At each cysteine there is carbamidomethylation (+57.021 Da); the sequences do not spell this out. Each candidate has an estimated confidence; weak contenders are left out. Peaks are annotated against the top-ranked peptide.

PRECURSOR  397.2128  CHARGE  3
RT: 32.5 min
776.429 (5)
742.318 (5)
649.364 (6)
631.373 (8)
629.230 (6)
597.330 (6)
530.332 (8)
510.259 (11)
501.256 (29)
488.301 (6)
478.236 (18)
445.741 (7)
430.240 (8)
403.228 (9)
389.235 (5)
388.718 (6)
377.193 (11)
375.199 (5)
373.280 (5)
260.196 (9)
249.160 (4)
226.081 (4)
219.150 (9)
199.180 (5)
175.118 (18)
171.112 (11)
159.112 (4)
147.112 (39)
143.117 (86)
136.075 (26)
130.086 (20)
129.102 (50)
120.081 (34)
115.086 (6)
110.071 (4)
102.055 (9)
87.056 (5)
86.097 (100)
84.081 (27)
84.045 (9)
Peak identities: 147.112 is y1+, 260.196 is y2+, 373.280 is y3+, 488.301 is y4+, 776.429 is y6+, 388.718 is y6++, 445.741 is y7++, 510.259 is y8++, 171.112 is b2+, 129.102 is y1-H2O+, 130.086 is y1-NH3+, 501.256 is y8-H2O++, 143.117 is a2+, 84.045 is immonium E-H2O, 84.081 is immonium K-NH3, 86.097 is immonium L/I, 87.056 is immonium N, 102.055 is immonium E
Top hit: GLENCKDLLK
ID confidence: confident
Next best: none in contention
Elemental formula: C50H88N14O17S; Error: -0.6 ppm; Intensity explained: 67%; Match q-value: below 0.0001; Neutral mass: 1188.617 Da

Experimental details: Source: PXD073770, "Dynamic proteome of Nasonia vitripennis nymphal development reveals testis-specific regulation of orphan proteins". Material from Nasonia vitripennis was analysed. Digestion of the proteins employed trypsin. MS used: Q Exactive HF.